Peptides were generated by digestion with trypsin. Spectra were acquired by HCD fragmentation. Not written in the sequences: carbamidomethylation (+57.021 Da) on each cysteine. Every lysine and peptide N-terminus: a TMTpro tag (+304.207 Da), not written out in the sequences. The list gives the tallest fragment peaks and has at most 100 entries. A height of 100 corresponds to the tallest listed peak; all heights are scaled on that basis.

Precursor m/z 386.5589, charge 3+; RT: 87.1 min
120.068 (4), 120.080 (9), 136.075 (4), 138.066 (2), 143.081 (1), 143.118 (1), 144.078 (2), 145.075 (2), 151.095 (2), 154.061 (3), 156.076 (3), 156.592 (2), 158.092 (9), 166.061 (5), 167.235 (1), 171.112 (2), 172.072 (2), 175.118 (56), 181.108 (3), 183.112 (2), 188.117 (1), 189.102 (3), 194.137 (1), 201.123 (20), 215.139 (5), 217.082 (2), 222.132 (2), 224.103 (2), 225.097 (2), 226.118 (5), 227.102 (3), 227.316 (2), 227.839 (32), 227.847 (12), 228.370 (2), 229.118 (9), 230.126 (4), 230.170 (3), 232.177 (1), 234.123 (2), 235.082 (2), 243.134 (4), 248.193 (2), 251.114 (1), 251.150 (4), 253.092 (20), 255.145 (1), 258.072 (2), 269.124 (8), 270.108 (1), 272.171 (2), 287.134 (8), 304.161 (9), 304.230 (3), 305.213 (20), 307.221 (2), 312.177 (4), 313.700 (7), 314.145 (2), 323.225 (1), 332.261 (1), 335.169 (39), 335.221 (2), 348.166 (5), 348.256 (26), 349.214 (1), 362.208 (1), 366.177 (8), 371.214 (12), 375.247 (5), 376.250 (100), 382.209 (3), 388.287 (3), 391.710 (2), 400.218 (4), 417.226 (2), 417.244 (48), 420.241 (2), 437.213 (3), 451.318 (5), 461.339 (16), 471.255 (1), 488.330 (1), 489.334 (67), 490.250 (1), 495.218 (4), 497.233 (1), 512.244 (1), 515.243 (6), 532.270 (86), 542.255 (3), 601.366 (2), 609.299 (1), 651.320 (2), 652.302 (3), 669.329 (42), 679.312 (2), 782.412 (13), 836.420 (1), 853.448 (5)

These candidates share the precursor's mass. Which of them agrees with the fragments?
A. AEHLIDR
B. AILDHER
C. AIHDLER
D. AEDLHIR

C; AIHDLER.

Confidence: secure, 99%
Fragment assignments:
| m/z | ion |
|---|---|
| 158.09 | y1-NH3 |
| 175.12 | y1 |
| 201.12 | int. DL-CO |
| 215.14 | int. LE-CO |
| 225.10 | int. HD-CO |
| 229.12 | int. DL |
| 243.13 | int. LE |
| 251.15 | int. IH |
| 253.09 | int. HD |
| 287.13 | y2-NH3 |
| 304.16 | y2 |
| 305.21 | intact tag |
| 313.70 | b3^2+ |
| 335.17 | y5^2+ |
| 348.26 | a1 |
| 362.21 | b4-H2O^2+ |
| 366.18 | int. IHD |
| 371.21 | b4^2+ |
| 376.25 | b1 |
| 391.71 | y6^2+ |
| 400.22 | y3-NH3 |
| 417.24 | y3 |
| 461.34 | a2 |
| 489.33 | b2 |
| 495.22 | int. HDLE |
| 515.24 | y4-NH3 |
| 532.27 | y4 |
| 651.32 | y5-H2O |
| 652.30 | y5-NH3 |
| 669.33 | y5 |
| 782.41 | y6 |